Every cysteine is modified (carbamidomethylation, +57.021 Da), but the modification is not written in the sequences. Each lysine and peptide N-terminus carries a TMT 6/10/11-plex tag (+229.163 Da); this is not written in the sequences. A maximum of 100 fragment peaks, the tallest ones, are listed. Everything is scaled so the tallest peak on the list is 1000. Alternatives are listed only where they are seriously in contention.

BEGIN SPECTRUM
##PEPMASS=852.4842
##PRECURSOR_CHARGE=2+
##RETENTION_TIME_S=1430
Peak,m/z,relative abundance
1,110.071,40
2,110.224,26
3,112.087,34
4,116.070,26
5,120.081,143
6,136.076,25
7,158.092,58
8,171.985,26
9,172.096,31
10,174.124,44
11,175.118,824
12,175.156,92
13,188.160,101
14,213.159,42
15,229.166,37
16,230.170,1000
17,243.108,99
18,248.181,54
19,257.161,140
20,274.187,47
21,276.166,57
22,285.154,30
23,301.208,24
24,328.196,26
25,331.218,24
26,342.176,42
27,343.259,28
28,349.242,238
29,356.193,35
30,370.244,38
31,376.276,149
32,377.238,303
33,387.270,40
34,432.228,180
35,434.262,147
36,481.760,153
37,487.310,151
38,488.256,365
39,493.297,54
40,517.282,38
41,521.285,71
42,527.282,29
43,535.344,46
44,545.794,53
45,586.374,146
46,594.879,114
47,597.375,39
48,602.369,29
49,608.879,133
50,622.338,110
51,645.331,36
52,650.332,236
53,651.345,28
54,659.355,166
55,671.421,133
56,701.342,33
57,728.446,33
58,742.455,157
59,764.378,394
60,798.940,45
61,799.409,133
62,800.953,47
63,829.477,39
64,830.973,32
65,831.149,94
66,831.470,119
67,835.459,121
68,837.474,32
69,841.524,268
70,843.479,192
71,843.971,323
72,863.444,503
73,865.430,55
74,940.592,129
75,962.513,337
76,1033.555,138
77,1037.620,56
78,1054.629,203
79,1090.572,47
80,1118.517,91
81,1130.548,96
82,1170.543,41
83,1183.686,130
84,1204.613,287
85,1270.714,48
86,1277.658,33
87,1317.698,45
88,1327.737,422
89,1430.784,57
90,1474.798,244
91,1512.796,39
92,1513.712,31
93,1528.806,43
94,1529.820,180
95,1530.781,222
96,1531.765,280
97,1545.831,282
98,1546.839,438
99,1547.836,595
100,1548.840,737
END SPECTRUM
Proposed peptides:
- FGSENVVAGNIIVR (confidence 0.99)
PTMs: only the fixed ones
Monoisotopic mass: 1702.9569 Da
Mass error: -1.8 ppm
Explained intensity: 54%
Cleavages seen: 13 of 13
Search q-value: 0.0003
Protein's organism: Qipengyuania flava
Order not shown by the fragments: none
Identified fragments:
ion	m/z
tag ion	230.170
y1	175.118
b6	863.444
y13	1327.737
b5	764.378
b7	962.513
parent-NH3 2+	843.971
b1	377.238
b10	1204.613
y8	841.524
a1	349.242
b4	650.332
y10	1054.629
parent-H2O 2+	843.479
y7	742.455
b2	434.262
immonium F	120.081
y2-NH3	257.161
b8	1033.555
y6	671.421
y11	1183.686
y9	940.592
a4	622.338
int AGN	243.108
b3	521.285
y1-NH3	158.092
b12	1430.784
y10-NH3	1037.620
a3	493.297
y12	1270.714
y2	274.187
b9	1090.572
b11	1317.698
int VAGN	342.176
int IV	213.159
y3	387.270
y5-NH3	597.375
y3-NH3	370.244
int AGNI	356.193
immonium R-NH3	112.087
int GNI	285.154

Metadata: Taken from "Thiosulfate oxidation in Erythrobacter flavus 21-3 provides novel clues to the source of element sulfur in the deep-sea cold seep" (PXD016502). Organism(s): Qipengyuania flava. Recorded for this sample: strain: 21-3; genome: CP032228; material: cells; genotype: wild type; medium: 2216E marine broth in artificial seawater. Protein cleavage by trypsin. Data were collected with HCD fragmentation on Q Exactive Plus.